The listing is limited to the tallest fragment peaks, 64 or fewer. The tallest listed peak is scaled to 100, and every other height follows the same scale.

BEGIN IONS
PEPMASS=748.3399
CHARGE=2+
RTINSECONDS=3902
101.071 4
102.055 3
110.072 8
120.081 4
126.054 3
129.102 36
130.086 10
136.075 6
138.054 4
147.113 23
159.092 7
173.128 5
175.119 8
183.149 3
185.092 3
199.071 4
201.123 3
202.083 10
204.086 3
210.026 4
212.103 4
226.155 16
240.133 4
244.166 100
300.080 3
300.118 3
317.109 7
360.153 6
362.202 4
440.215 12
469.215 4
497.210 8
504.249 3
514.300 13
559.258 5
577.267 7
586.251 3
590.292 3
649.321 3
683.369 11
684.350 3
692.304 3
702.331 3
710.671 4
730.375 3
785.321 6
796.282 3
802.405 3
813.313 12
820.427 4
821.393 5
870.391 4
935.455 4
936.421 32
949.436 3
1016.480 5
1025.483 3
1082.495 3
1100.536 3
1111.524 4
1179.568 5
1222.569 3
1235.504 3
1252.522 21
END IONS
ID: SNDPFDHPNIDPK (confidence 0.99)
PTMs: none; Elemental formula: C65H94N18O23; Intensity explained: 62%; From protein: Glucose-methanol-choline oxidoreductase N-terminal domain-containing protein (DPMN_082833, A0A9D4BAI2); Precursor neutral mass: 1494.665 Da
Fragment matches:
  244.166 y2
  129.102 y1-H2O
  147.113 y1
  1252.522 b11
  226.155 y2-H2O
  813.313 b7
  440.215 int(PNID)
  683.369 y6
  130.086 y1-NH3
  202.083 b2
  110.072 imm. H
  497.210 int(PFDH)
  317.109 b3
  360.153 int(DPF)
  785.321 a7
  1179.568 y10
  935.455 y8
  120.081 imm. F
  820.427 y7
  212.103 int(PN)
  590.292 y10 2+
  796.282 b7-NH3
  1235.504 b11-NH3
  300.080 b3-NH3

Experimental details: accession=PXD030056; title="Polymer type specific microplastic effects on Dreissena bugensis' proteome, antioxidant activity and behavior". Species of origin: Dreissena rostriformis bugensis. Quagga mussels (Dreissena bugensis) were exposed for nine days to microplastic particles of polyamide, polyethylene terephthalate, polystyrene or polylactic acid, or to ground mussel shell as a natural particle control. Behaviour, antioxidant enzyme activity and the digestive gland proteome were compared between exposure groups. Conditions of this sample: material: digestive gland. The proteins underwent trypsin digestion. What were the spectra measured on? Q Exactive HF-X.